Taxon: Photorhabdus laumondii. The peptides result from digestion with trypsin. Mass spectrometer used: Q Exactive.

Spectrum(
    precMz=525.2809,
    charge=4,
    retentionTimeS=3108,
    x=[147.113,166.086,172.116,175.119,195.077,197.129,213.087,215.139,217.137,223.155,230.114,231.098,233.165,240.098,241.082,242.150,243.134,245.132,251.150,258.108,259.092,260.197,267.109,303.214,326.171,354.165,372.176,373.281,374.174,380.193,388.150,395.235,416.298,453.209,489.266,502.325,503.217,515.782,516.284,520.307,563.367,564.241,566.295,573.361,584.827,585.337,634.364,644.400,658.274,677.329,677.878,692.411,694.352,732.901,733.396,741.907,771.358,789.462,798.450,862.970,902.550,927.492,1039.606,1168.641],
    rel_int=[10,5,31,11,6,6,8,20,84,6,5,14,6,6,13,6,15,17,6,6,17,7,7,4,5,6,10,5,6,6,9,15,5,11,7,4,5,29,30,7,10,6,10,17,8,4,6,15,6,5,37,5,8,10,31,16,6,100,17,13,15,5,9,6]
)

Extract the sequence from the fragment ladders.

The precursor ion (m/z 525.2809, charge 4+) has a neutral mass of 2097.094 Da.

y ions: C-terminus first, starting mass water plus a proton (19.018):
y1 175.119: +156.101 = R
y2 303.214: +128.095 = K
y3 416.298: +113.084 = L/I
y4 563.367: +147.069 = F
y5 692.411: +129.044 = E
y6 789.462: +97.051 = P
y7 902.550: +113.088 = L/I
y8 1039.606: +137.056 = H
y9 1168.641: +129.035 = E
Spacing between the final y ion and MH+: 929.46 = a stretch that the mass alone does not identify

b ions, from the N-terminus, starting at a proton (1.007):
b2 245.132: +244.125 = a gap (could be F + P, or L/I + M, in either order)
b3 374.174: +129.042 = E
b4 503.217: +129.043 = E

From b 503.217, y 1168.641 and the neutral mass: 427.25 = a stretch that the mass alone does not identify

Partial sequence: (244.125 Da)EE(427.25 Da)EHLPEFLKR. Leu and Ile weigh the same, so both are written L.

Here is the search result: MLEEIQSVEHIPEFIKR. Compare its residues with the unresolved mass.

The gap of 244.125 is ML, calculated 244.125.
The gap of 427.25 is IQSV, calculated 427.243.
Its calculated mass is 2097.093 Da, and the precursor gives 2097.094.

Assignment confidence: 99%
Fragment assignments: 789.462 is y6, 217.137 is a2, 677.878 is y11²⁺, 733.396 is y12-NH3²⁺, 215.139 is internal LE-CO, 245.132 is b2, 259.092 is internal EE, 798.450 is y13²⁺, 741.907 is y12²⁺, 243.134 is internal LE, 395.235 is y6²⁺, 902.550 is y7, 231.098 is internal EE-CO, 241.082 is internal EE-H2O, 862.970 is y14²⁺, 453.209 is internal SVEH, 175.119 is y1, 372.176 is internal LEE, 563.367 is y4, 732.901 is y12-H2O²⁺, 1039.606 is y8, 584.827 is y9²⁺, 520.307 is y8²⁺, 267.109 is internal EH, 634.364 is y10²⁺, 354.165 is internal LEE-H2O, 374.174 is b3, 380.193 is internal EHI, 242.150 is internal IQ, 223.155 is internal HI-CO, 1168.641 is y9, 251.150 is internal HI, 503.217 is b4, 927.492 is y15²⁺, 692.411 is y5, 416.298 is y3, 303.214 is y2, 585.337 is y9²⁺ iso1